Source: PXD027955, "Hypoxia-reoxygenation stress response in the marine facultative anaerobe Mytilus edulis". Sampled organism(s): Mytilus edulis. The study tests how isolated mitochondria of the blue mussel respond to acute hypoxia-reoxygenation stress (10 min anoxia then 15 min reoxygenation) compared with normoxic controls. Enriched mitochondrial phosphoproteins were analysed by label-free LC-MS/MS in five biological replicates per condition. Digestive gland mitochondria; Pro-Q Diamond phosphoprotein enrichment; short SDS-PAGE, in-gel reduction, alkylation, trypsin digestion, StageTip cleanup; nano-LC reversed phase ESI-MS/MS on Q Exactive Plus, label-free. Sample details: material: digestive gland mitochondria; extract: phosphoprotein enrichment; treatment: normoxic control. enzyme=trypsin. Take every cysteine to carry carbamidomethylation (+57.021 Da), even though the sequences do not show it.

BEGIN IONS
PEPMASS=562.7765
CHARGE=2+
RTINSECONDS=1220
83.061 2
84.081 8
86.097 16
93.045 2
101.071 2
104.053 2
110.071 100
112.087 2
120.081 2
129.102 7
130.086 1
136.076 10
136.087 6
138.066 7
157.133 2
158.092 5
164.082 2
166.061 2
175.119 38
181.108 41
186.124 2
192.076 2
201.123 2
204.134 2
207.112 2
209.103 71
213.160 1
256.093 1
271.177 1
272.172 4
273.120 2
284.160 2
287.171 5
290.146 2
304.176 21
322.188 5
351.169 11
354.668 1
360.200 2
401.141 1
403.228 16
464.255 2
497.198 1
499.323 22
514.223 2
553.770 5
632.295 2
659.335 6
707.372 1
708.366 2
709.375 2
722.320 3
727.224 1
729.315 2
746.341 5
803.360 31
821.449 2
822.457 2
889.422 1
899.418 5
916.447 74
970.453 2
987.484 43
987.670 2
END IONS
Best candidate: HALGNNDIDR (almost certain)
Modifications: none
Elemental formula: C45H73N17O17
Theoretical neutral mass: 1123.5370 Da
Error: +1.3 ppm
Backbone bonds with an ion: 8 of 9
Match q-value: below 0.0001
Annotated peaks: 86.097 = L/I immonium | 110.071 = H immonium | 112.087 = R-NH3 immonium | 158.092 = y1-NH3 | 175.119 = y1 | 181.108 = a2 | 209.103 = b2 | 273.120 = y2-NH3 | 290.146 = y2 | 304.176 = b3-H2O | 322.188 = b3 | 401.141 = internal GNND | 403.228 = y3 | 553.770 = precursor-H2O^2 | 632.295 = y5 | 722.320 = b7 | 729.315 = y6-NH3 | 746.341 = y6 | 803.360 = y7 | 899.418 = y8-NH3 | 916.447 = y8 | 970.453 = y9-NH3 | 987.484 = y9